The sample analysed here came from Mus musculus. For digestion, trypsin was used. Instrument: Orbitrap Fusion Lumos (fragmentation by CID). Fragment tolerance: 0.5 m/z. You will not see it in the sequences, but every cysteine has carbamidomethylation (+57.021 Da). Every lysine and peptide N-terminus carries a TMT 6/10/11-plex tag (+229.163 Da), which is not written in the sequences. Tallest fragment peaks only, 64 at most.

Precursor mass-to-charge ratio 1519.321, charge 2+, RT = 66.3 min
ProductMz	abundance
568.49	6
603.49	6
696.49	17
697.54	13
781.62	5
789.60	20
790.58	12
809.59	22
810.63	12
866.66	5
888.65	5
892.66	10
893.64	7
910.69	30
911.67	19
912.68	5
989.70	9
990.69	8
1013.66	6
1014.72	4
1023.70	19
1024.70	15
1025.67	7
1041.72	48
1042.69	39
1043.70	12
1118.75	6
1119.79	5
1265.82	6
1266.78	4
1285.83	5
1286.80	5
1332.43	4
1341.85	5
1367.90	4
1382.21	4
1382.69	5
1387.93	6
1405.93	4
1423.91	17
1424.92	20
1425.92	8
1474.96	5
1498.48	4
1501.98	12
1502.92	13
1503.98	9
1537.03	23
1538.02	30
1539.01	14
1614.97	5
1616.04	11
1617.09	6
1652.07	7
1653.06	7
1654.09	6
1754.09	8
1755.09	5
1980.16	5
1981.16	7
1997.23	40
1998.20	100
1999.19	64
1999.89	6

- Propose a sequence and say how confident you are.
  QPIQITMPFTDIGTFETVWQVK [99%]

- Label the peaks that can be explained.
    603.49 y3
  789.60 y4
  888.65 y5
  989.70 y6
  1118.75 y7
  1265.82 y8
  1423.91 y10
  1537.03 y11
  1652.07 y12
  1997.23 y15
  568.49 b3
  696.49 b4
  809.59 b5
  910.69 b6
  1041.72 b7
  1285.83 b9
  1501.98 b11
  1614.97 b12
  1405.93 y10-H2O
  1980.16 y15-NH3
  892.66 b6-H2O
  1023.70 b7-H2O
  781.62 a5
  1013.66 a7
  790.58 y4 iso1
  810.63 b5 iso1
  911.67 b6 iso1
  1042.69 b7 iso1
  1266.78 y8 iso1
  1286.80 b9 iso1
  1502.92 b11 iso1
  1653.06 y12 iso1
  1981.16 y15-NH3 iso1

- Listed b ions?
  b3, b4, b5, b6, b7, b9, b11 and b12.